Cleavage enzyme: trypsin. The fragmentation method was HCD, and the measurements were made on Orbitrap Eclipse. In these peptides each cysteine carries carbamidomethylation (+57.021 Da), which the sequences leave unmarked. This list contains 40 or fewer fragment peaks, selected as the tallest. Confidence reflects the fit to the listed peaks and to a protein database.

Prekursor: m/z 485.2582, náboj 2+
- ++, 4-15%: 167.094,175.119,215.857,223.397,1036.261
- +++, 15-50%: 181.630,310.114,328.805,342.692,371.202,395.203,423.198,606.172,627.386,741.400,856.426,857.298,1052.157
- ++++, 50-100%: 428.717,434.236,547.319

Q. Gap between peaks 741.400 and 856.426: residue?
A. A difference of 115.026 is observed; it matches aspartate (D), residue mass 115.027.

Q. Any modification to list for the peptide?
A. No, none to report.

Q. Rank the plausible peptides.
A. IDGHISTAR
Confidence: confident, 99%
Alternative assignments: none found

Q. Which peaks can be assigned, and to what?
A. y1 = 175.12, y4 = 434.24, y5 = 547.32, y6^2+ = 342.69, y7 = 741.40, y7^2+ = 371.20, y8 = 856.43, y8^2+ = 428.72, b4 = 423.20, a4 = 395.20, int(DGH) = 310.11

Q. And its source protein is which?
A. VPS10 homolog 1 (VTH1, P40438), residues 178 to 186 (not unique: other genes encoding it, 1).

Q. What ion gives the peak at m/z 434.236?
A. m/z 434.236 is identified as y4, representing the last 4 residues (STAR), charge 1+.